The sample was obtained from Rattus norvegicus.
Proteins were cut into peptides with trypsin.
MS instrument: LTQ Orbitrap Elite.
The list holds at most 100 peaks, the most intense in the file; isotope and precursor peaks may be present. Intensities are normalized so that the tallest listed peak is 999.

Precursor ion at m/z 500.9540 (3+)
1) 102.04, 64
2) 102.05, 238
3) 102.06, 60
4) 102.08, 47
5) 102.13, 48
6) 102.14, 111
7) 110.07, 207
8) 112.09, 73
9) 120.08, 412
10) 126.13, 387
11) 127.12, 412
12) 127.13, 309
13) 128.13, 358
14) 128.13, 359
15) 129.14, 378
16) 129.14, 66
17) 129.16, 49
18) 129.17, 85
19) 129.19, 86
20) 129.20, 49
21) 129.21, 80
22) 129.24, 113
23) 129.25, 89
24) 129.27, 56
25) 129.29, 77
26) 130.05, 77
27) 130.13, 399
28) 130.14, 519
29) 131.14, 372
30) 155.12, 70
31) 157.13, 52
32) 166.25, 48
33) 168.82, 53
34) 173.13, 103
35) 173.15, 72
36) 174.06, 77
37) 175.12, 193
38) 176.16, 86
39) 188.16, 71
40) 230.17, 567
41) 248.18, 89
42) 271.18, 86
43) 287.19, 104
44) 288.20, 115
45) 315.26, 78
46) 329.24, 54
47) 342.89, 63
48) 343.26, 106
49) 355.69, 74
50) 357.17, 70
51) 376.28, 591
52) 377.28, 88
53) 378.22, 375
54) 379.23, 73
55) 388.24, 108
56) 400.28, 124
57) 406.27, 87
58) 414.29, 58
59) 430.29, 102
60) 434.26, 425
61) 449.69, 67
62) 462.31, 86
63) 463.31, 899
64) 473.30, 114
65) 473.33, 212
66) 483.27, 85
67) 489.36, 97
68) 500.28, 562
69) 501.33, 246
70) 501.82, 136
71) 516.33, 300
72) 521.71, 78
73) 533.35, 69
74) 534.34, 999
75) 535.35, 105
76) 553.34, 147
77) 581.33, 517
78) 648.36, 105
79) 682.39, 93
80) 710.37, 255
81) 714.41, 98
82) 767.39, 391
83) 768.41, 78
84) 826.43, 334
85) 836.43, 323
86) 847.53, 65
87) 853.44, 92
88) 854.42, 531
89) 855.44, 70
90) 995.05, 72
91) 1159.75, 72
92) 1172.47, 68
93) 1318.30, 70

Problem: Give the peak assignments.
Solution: y1 +K[+229.1629] (376.28), y2 +S (463.31), y3 +A (534.34), b1 +[+229.1629]-G (287.19), b2 +F (434.26), b3 +F (581.33), b4 +E (710.37), b5 +G (767.39), b6 +S (854.42), y3-H2O (516.33), a2 (406.27), a3 (553.34), a6 (826.43), imm(E) (102.05), imm(F) (120.08), tag ion (230.17), reporter ion (126.13), reporter ion (127.12), reporter ion (127.13), reporter ion (128.13), reporter ion (128.13), reporter ion (129.14), reporter ion (129.14), reporter ion (130.13), reporter ion (130.14), reporter ion (131.14), y1+i (377.28), y3+i (535.35)

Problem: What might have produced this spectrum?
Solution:
1. [+229.1629]-GFFEGSIASK[+229.1629] (very high, 99%)

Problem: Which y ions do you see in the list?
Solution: y1, y2 and y3.